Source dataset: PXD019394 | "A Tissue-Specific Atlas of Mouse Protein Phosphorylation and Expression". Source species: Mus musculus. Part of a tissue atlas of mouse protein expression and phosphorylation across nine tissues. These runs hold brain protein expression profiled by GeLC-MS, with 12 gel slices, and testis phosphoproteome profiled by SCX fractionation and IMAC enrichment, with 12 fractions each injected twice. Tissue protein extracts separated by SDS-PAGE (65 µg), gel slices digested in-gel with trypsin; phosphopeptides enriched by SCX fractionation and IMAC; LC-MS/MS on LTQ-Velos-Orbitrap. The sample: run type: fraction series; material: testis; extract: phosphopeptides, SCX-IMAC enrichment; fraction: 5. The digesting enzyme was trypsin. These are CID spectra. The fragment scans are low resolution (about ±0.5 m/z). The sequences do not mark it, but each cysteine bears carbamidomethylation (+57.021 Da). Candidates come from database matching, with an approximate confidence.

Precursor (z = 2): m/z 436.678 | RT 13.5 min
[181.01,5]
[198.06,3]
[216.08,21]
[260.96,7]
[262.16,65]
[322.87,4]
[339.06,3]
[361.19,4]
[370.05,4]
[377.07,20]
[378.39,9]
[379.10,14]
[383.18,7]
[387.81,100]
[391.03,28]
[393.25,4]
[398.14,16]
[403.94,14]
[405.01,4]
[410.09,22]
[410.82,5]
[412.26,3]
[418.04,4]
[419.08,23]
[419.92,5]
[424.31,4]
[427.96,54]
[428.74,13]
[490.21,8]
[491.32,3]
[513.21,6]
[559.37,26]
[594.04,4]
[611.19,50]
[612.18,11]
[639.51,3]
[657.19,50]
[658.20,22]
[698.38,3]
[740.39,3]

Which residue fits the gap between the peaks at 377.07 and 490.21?
The spacing comes out at 113.14. That corresponds to leucine or isoleucine (L/I), residue mass 113.08.

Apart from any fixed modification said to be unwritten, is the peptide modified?
Yes; phosphorylation on S3.

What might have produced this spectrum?
SQS[Phospho]LDSR, 99%

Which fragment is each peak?
b2-H2O (198.06), b2 (216.08), y2 (262.16), y3 (377.07), b3 (383.18), precursor-H3PO4++ (387.81), y6++ (393.25), b4-H3PO4 (398.14), precursor-H2O++ (427.96), y4 (490.21), y4 13C (491.32), b5-H3PO4 (513.21), y5-H3PO4 (559.37), b5 (611.19), b5 13C (612.18), y5 (657.19), y5 13C (658.20)

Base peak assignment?
mz=387.81; ion=precursor-H3PO4++; description=the whole peptide after loss of phosphoric acid

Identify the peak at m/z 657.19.
The identity of the m/z 657.19 peak is y5: the last 5 residues (SLDSR), charge 1+.

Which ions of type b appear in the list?
b2, b3 and b5.